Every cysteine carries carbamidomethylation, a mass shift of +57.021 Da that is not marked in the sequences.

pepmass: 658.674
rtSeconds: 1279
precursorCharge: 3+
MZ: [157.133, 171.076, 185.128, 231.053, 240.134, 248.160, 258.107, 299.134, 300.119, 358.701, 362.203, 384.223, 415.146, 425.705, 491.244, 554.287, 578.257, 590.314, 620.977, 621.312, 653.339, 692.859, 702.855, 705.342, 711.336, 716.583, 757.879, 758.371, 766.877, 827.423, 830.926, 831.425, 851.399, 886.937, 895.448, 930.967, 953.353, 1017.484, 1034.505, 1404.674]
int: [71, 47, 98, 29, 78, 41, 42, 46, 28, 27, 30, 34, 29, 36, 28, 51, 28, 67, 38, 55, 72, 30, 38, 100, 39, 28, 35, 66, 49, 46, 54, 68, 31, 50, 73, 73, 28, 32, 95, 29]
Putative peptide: LAEKQEQLSNKDVENTK, 99%
Modifications: none | Elemental formula: C82H140N24O32 | Calculated monoisotopic mass: 1973.0065 Da | Intensity explained: 69% | Bonds covered: 12 of 16 | Organism: Flavobacterium johnsoniae | Measured neutral mass: 1973.000 Da
Assigned peaks: a_2 = 157.133, b_2 = 185.128, y_2 = 248.160, QE internal = 258.107, y_3 = 362.203, y_4 = 491.244, y_14+++ = 554.287, y_5 = 590.314, y_16+++ = 620.977, y_16+++ M+1 = 621.312, b_12++ = 692.859, y_12++ = 702.855, y_6 = 705.342, y_13-H2O++ = 757.879, y_13-NH3++ = 758.371, y_13++ = 766.877, b_7 = 827.423, y_14++ = 830.926, y_14++ M+1 = 831.425, y_15-NH3++ = 886.937, y_15++ = 895.448, y_16++ = 930.967, y_9-NH3 = 1017.484, y_9 = 1034.505

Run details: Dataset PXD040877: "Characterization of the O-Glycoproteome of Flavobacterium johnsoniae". The sample was prepared from Flavobacterium johnsoniae UW101. Conditions of this sample: strain: UW101; extract: SDS-PAGE gel bands, trypsin digest. The digesting enzyme was trypsin. The instrument used was Orbitrap Fusion Lumos.